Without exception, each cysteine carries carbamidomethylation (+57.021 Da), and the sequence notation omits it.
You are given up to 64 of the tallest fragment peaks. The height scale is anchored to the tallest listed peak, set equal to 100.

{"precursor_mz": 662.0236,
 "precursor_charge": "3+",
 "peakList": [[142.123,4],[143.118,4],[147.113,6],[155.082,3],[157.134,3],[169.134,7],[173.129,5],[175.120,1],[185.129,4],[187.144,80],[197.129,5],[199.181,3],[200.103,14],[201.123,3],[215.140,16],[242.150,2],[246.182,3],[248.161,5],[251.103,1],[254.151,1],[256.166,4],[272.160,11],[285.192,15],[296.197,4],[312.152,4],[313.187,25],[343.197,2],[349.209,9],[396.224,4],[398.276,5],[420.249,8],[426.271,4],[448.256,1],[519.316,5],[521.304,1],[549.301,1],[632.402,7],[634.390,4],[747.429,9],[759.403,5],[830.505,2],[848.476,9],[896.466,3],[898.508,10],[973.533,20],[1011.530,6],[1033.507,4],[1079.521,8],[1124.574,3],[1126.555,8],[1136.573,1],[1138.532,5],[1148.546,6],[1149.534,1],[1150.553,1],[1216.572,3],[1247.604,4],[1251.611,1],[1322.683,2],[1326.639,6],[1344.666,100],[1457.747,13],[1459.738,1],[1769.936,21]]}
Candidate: TLGAAIIPVDYTDIVATTK and a sodium ion in place of a proton (+21.982 Da), position not fixed by the fragments
P(correct): 90%
Protein: NmrA-like domain-containing protein (BJF96_g10301, A0AA44W7I1) | Residues: 43-61
Assigned peaks:
- 147.113: y1
- 248.161: y2
- 349.209: y3
- 420.249: y4
- 519.316: y5
- 632.402: y6
- 747.429: y7
- 848.476: y8
- 1011.530: y9
- 1148.546: y10
- 1247.604: y11
- 1344.666: y12
- 1457.747: y13
- 1769.936: y17
- 215.140: b2
- 272.160: b3
- 343.197: b4
- 973.533: b10
- 197.129: b2-H2O
- 254.151: b3-H2O
- 396.224: b5-H2O
- 187.144: a2
- 157.134: int AI-CO
- 185.129: int AI
- 200.103: int GAA
- 242.150: int LGA
- 256.166: int AAI
- 313.187: int LGAA

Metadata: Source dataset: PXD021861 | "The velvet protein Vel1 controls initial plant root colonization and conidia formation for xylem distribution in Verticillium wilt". Taxonomy: Verticillium dahliae JR2. Experimental condition: strain: JR2; material: mycelium; medium: potato dextrose medium; time: 72 h growth; extract: GFP-Trap affinity pull-down. Digestion was done with trypsin. Measured on Q Exactive HF. Fragment peaks have been charge-reduced to 1+ wherever their charge could be determined.